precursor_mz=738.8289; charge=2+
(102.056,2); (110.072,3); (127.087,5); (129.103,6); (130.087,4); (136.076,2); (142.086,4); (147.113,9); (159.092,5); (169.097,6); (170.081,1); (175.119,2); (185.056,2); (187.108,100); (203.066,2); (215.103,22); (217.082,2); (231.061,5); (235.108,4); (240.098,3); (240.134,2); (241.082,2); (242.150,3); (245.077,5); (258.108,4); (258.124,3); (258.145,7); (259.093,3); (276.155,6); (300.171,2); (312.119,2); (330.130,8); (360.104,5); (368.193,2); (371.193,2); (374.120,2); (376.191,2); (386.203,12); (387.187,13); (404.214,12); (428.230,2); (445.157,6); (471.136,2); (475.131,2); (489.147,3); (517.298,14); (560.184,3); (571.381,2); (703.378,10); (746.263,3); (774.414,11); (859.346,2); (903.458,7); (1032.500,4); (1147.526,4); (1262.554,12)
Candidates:
- DVDDEEAWIQEK (confidence 0.99)
Chemical formula: C63H93N15O26
Precursor mass error: +1.1 ppm
Bond coverage: 10 of 11
Neutral mass: 1475.643 Da
Labelled peaks: 187.11: a(2), 215.10: b(2), 517.30: y(4), 387.19: y(3)-NH3, 386.20: y(3)-H2O, 1262.55: y(10), 404.21: y(3), 774.41: y(6), 703.38: y(5), 147.11: y(1), 330.13: b(3), 903.46: y(7), 258.15: y(2)-H2O, 276.16: y(2), 129.10: y(1)-H2O, 445.16: b(4), 360.10: int. DDE, 231.06: int. DD, 159.09: W immonium, 245.08: int. DE, 258.11: int. QE, 1032.50: y(8), 130.09: y(1)-NH3, 1147.53: y(9), 258.12: int. AW, 489.15: int. DDEE, 240.10: int. QE-H2O, 242.15: int. IQ, 259.09: int. EE, 241.08: int. EE-H2O, 374.12: int. DEE, 102.06: E immonium, 428.23: int. WIQ, 371.19: int. IQE, 203.07: int. DD-CO, 312.12: b(3)-H2O, 217.08: int. DE-CO, 300.17: int. WI

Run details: Peptides were produced with trypsin as the protease. Instrument: Q Exactive.